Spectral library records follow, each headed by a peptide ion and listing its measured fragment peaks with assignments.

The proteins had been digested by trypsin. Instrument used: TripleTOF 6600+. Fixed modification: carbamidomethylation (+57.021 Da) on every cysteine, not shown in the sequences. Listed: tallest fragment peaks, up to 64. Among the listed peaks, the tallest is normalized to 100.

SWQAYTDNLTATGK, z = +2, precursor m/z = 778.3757
136.07 / 9% <Imm-Y>
144.07 / 9%
147.11 / 9% <y1>
159.09 / 9% <Imm-W>
186.09 / 9%
189.09 / 9%
195.10 / 9%
204.14 / 9% <y2>
216.13 / 9%
246.12 / 22% <a2>
274.12 / 56% <b2>
402.18 / 22% <b3>
473.22 / 39% <b4>
477.26 / 22% <y5>
477.30 / 11%
619.21 / 11%
619.26 / 11% <b5-NH3>
632.80 / 33% <y12-H2O 2+>
641.81 / 22% <y12 2+>
704.35 / 11%
704.41 / 22% <y7>
714.81 / 22%
744.36 / 22%
819.42 / 22% <y8>
822.33 / 11%
822.40 / 11%
920.41 / 11%
920.47 / 44% <y9>
920.53 / 11%
1068.45 / 11%
1068.52 / 11%
1083.54 / 56% <y10>
1084.53 / 89%
1110.57 / 9%
1154.57 / 100% <y11>
1155.54 / 44%
1155.62 / 11%
1170.60 / 9%
1174.64 / 9%
1184.54 / 9%
1196.65 / 9%
1230.47 / 9%
1282.64 / 22% <y12>
1328.62 / 9%
1358.44 / 9%
1409.67 / 10%
Est. probability: 99%

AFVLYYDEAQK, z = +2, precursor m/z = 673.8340
110.07 / 2%
120.08 / 15% <Imm-F>
129.10 / 2% <y1-H2O>
136.08 / 5% <Imm-Y>
147.11 / 3% <y1>
185.09 / 1%
185.16 / 6% <int. VL-CO>
191.12 / 29% <a2>
192.12 / 1%
213.16 / 5% <int. VL>
219.11 / 64% <b2>
247.15 / 2%
273.16 / 4%
275.17 / 4% <y2>
277.15 / 5% <int. LY>
316.12 / 2%
318.18 / 48% <b3>
346.21 / 5% <y3>
360.23 / 2% <int. FVL>
403.27 / 5% <a4>
431.27 / 15% <b4>
447.25 / 3%
453.25 / 2%
475.25 / 8% <y4>
479.18 / 2% <int. YDEA>
481.23 / 4%
495.25 / 2%
515.24 / 2% <y8 2+>
564.79 / 3% <y9 2+>
566.34 / 3%
590.28 / 13% <y5>
594.33 / 8% <b5>
676.38 / 3%
735.32 / 3% <y6-H2O>
753.34 / 54% <y6>
759.48 / 2%
783.36 / 2%
819.38 / 2%
854.39 / 2%
883.39 / 3%
888.52 / 3%
894.52 / 2%
898.40 / 2% <y7-H2O>
916.07 / 2%
916.40 / 100% <y7>
1012.47 / 2% <y8-NH3>
1029.49 / 71% <y8>
1029.97 / 1%
1042.52 / 2%
1072.51 / 3% <b9>
1078.55 / 2%
1078.64 / 1%
1111.53 / 2% <y9-NH3>
1126.60 / 1%
1128.56 / 27% <y9>
1275.57 / 1%
1275.64 / 2% <y10>
1285.61 / 1%
1346.71 / 6%
Est. probability: 99%

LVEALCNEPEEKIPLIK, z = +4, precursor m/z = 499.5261
102.06 / 13%
116.02 / 14%
129.10 / 8%
130.09 / 8% <y1-NH3>
133.04 / 52% <Imm-C(cam)>
147.12 / 13%
184.07 / 4%
185.17 / 38% <a2>
199.18 / 4%
201.09 / 7% <int. EA>
213.16 / 18% <b2>
226.09 / 7%
227.10 / 7% <int. EP>
244.10 / 7% <int. NE>
260.20 / 14%
275.08 / 12% <int. CN>
296.16 / 10% <int. EAL-H2O>
300.16 / 10% <int. VEA>
314.17 / 7% <int. EAL>
342.20 / 22% <b3>
356.15 / 5% <int. EPE>
397.29 / 7%
404.12 / 12%
413.24 / 74% <b4>
427.26 / 14%
470.33 / 30% <y4>
485.26 / 7%
526.32 / 26% <b5>
543.36 / 5%
583.43 / 11% <y5>
589.84 / 6% <y10-NH3 2+>
598.34 / 10% <y10 2+>
647.37 / 5%
656.38 / 5%
711.51 / 5% <y6>
726.87 / 12% <y12-NH3 2+>
727.38 / 12%
743.44 / 4%
772.38 / 4%
783.93 / 4%
791.93 / 5% <y13 2+>
807.46 / 4%
827.45 / 4% <y14 2+>
840.56 / 7% <y7>
920.55 / 7%
969.61 / 8% <y8>
1032.56 / 3%
1034.50 / 3%
1050.56 / 4%
1066.65 / 100% <y9>
1066.66 / 25%
1067.64 / 4%
1068.68 / 3%
1096.52 / 3%
1113.52 / 3%
1146.60 / 3%
1177.69 / 14% <y10-H2O>
1194.58 / 3%
1267.56 / 4% <b11-NH3>
1273.72 / 12%
1292.72 / 17% <y11-NH3>
1309.74 / 60% <y11>
1469.75 / 9%
1469.76 / 31% <y12>
Est. probability: 99%